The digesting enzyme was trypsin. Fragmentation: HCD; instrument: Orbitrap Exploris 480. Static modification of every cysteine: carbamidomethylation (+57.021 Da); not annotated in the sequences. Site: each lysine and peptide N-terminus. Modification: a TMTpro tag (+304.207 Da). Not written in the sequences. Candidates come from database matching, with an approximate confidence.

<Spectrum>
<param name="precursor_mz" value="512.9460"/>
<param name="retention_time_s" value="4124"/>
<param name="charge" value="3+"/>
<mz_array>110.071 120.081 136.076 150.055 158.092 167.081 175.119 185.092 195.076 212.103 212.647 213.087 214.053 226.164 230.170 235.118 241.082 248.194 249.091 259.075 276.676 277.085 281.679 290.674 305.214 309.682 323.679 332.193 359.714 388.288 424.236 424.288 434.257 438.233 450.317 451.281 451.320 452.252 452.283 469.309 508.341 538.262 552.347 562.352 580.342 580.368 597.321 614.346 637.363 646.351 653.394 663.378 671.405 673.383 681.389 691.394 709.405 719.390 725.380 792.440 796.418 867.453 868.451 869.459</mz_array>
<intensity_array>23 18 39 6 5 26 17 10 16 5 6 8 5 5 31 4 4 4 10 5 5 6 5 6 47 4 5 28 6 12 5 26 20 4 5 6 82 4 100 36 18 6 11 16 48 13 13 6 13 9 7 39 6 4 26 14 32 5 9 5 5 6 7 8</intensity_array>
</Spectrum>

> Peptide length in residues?
Peptide length = 7 residues.

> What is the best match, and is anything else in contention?
FQTM[Oxidation]EEK (prob. 99%)

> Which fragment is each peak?
451.320 (y1) | 226.164 (y1(2+)) | 580.368 (y2) | 709.405 (y3) | 452.283 (b1) | 580.342 (b2) | 681.389 (b3) | 562.352 (y2-H2O) | 281.679 (y2-H2O(2+)) | 691.394 (y3-H2O) | 792.440 (y4-CH4SO) | 663.378 (b3-H2O) | 424.288 (a1) | 552.347 (a2) | 653.394 (a3) | 249.091 (internal-TM[Oxidation]) | 259.075 (internal-M[Oxidation]E-H2O) | 277.085 (internal-M[Oxidation]E) | 120.081 (imm F) | 305.214 (whole tag)

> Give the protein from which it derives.
Large ribosomal subunit protein uL3 (RPL3, P39023), residues 379 to 385.